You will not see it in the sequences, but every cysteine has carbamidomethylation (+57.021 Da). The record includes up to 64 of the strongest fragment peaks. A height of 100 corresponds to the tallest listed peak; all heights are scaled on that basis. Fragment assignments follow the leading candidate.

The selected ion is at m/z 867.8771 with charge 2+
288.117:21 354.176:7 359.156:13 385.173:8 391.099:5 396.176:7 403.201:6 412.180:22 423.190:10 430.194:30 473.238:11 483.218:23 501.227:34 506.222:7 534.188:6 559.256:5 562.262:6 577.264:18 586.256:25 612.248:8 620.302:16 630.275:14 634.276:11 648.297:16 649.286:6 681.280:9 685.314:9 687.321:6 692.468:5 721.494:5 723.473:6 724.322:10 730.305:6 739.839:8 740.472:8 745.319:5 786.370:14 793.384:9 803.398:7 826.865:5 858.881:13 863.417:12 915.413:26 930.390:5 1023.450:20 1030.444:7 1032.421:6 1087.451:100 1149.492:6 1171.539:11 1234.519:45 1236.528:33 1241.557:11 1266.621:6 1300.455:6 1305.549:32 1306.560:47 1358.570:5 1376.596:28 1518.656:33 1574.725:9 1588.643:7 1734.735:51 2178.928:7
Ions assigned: 288.117 [b3+]; 359.156 [b4+]; 412.180 [b5-H2O+]; 423.190 [y3+]; 430.194 [b5+]; 483.218 [b6-H2O+]; 501.227 [b6+]; 586.256 [y4+]; 620.302 [a7+]; 648.297 [b7+]; 685.314 [y5+]; 687.321 [b8-H2O+]; 724.322 [y13++]; 786.370 [y6+]; 858.881 [prec-H2O++]; 915.413 [y7+]; 1030.444 [y8+]; 1032.421 [b11-H2O+]; 1087.451 [y9+]; 1149.492 [b12+]; 1234.519 [y10+]; 1241.557 [y11-CH4SO+]; 1305.549 [y11+]; 1306.560 [y11+ M+1]; 1358.570 [y12-H2O+]; 1376.596 [y12+]; 1518.656 [y14+]; 1588.643 [b15+]
Candidate: SEAAAAFGDETVYM(+15.99)EK, 99%
Elemental formula: C74H111N17O29S; Calculated mass: 1733.7454 Da; Precursor mass error: -3.3 ppm; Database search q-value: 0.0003

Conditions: Proteins were cut into peptides with trypsin. Acquired on timsTOF Pro.